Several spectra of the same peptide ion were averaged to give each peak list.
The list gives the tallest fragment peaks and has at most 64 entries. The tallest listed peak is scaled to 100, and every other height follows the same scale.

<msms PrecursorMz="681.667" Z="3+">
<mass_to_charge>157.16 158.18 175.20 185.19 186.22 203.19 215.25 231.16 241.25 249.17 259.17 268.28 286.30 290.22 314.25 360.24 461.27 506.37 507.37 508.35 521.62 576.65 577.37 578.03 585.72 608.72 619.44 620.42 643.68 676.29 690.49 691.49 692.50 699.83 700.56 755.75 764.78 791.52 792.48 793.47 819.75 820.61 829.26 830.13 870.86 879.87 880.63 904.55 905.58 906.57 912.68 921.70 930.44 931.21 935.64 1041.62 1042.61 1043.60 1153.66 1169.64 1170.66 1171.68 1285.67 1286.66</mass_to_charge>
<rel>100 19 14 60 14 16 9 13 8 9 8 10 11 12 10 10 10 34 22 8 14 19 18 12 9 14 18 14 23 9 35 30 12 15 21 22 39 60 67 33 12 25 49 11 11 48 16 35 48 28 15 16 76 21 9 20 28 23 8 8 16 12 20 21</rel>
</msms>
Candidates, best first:
#1 ALTTEEIDQ(deam)HLTAISERD - 0.99
Molecular formula: C85H139N23O35
Calculated monoisotopic mass: 2041.9804 Da
Matched intensity: 49%
Order not fixed by the main ion series: A1-L2, S15-E16, R17-D18
Explained peaks: 290.22 [y2], 506.37 [y4], 619.44 [y5], 690.49 [y6], 791.52 [y7], 904.55 [y8], 1041.62 [y9], 521.62 [y9^2], 1170.66 [y10], 1285.67 [y11], 643.68 [y11^2], 699.83 [y12^2], 764.78 [y13^2], 829.26 [y14^2], 879.87 [y15^2], 930.44 [y16^2], 185.19 [b2], 286.30 [b3], 1153.66 [y10-NH3], 268.28 [b3-H2O], 157.16 [a2], 1171.68 [y10 iso1]

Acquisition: Sample organism: Zea mays. Fragmentation method: HCD. Fragment m/z values are accurate only to about 0.5.